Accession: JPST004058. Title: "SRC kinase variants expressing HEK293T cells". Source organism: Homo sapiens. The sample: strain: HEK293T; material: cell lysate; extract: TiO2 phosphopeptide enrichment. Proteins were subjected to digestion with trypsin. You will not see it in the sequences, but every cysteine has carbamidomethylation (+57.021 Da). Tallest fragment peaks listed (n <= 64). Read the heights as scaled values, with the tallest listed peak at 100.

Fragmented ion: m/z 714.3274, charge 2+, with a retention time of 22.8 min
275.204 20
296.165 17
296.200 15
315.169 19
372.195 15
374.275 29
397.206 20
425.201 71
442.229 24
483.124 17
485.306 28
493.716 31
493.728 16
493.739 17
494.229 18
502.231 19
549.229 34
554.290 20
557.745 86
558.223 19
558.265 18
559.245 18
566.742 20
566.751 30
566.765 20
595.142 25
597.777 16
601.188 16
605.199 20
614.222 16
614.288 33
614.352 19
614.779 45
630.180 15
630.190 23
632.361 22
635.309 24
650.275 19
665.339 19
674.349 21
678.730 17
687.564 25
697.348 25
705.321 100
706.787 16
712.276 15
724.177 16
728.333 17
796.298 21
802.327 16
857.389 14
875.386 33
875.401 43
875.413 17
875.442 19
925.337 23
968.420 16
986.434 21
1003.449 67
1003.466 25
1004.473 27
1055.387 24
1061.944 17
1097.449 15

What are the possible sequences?
[Gln->pyro-Glu]-QALEQY[Phospho]EEVKK
Estimated confidence: 0.99

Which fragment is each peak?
[(275.204, "y2"), (296.165, "b3"), (374.275, "y3"), (397.206, "a4"), (425.201, "b4"), (442.229, "int(ALEQ)"), (485.306, "y4-H2O"), (493.716, "y7-NH3²⁺"), (502.231, "y7²⁺"), (557.745, "y8-H2O²⁺"), (566.751, "y8²⁺"), (601.188, "int(Y[Phospho]EEV)"), (614.222, "int(LEQY[Phospho])"), (614.288, "y9-H2O²⁺"), (614.352, "y5-H2O"), (614.779, "y9-NH3²⁺"), (630.180, "int(EQY[Phospho]E)"), (632.361, "y5"), (665.339, "prec-H3PO4²⁺"), (705.321, "prec-H2O²⁺"), (796.298, "b6"), (857.389, "y6-H2O"), (875.386, "y6"), (925.337, "b7"), (986.434, "y7-NH3"), (1003.449, "y7")]

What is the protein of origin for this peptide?
Switch-associated protein 70 (SWAP70, Q9UH65), residues 512 to 522.

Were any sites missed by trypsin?
Yes, 1: after K10.

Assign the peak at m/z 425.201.
Peak at m/z 425.201, assigned b4: the first 4 residues (QALE), charge 1+.

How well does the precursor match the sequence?
Calculation gives m/z 714.3263, hence an error of +1.5 ppm.